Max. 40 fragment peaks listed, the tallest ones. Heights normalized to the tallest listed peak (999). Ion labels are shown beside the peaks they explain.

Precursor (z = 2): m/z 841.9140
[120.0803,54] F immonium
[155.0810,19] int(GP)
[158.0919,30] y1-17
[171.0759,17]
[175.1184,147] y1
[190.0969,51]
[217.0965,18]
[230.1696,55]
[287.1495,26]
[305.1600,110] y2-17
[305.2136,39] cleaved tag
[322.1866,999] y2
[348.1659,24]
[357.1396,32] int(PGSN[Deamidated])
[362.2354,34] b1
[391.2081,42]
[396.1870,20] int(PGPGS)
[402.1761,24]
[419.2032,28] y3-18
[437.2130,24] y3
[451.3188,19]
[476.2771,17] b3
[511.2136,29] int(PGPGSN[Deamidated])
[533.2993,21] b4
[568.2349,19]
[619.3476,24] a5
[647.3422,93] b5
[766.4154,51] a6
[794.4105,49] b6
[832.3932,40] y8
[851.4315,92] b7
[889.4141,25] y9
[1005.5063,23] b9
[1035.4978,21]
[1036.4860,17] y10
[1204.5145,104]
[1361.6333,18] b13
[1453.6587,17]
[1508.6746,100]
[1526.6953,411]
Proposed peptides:
1. [TMTpro]-GGGGNFGPGPGSN[Deamidated]FR (firm)
PTMs: a TMTpro tag on the N-terminus and deamidation on N13; Elemental formula: C67[13C]7H108N20[15N]2O23; Error: +0.1 ppm; Bond coverage: 10 of 14; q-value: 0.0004; From protein: Heterogeneous nuclear ribonucleoproteins A2/B1 (Hnrnpa2b1, O88569); Taxon: Mus musculus; Residues whose order the peaks leave open: P8-G9, P10-S12

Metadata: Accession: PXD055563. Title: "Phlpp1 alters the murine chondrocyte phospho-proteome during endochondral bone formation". This sample is of Mus musculus origin. Sample details: material: chondrocytes; extract: total protein (unenriched); fraction: 10. Protein digestion was performed with trypsin. MS used: Orbitrap Fusion Lumos.